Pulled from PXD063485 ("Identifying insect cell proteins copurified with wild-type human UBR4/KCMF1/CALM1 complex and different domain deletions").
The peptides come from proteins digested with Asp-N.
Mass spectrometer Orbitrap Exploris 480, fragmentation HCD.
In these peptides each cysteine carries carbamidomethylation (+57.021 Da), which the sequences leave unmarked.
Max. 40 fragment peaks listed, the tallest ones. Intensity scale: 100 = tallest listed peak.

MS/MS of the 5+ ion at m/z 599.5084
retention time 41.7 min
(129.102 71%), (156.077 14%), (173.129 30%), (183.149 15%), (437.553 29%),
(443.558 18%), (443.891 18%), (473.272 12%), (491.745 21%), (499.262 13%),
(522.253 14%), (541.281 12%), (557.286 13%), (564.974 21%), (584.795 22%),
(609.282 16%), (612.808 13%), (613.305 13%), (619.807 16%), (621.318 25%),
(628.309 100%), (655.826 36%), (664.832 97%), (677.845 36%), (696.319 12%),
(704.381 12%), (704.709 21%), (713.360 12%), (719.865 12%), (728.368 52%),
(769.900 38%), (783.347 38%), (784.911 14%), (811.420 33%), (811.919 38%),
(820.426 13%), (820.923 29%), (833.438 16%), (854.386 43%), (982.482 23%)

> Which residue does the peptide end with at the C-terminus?
Lysine, i.e. K.

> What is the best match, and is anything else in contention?
DKDKRDLQNQSPLTVSSVKASSSSSNSK
Probability: 0.99

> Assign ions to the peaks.
129.102: y1-H2O, 443.558: b11+++, 443.891: b11+++ 13C, 491.745: y10++, 522.253: y5, 541.281: y11++, 557.286: b9++, 584.795: y12++, 609.282: y6, 612.808: b10-NH3++, 613.305: b10-NH3++ 13C, 621.318: b10++, 628.309: y13++, 655.826: b11-H2O++, 664.832: b11++, 677.845: y14++, 696.319: y7, 713.360: b12++, 728.368: y15++, 769.900: b13++, 783.347: y8, 784.911: y16++, 811.420: b14-H2O++, 811.919: b14-NH3++, 820.426: b14++, 833.438: y17++, 854.386: y9, 982.482: y10

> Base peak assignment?
The peak at m/z 628.309 is assigned to y13++, which represents the last 13 residues (SSVKASSSSSNSK), charge 2+.

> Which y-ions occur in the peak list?
y5, y6, y7, y8, y9, y10, y11, y12, y13, y14, y15, y16 and y17.

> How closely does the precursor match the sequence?
Theory gives m/z 599.5085; the error is then -0.2 ppm.

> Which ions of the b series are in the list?
b9, b10, b11, b12, b13 and b14.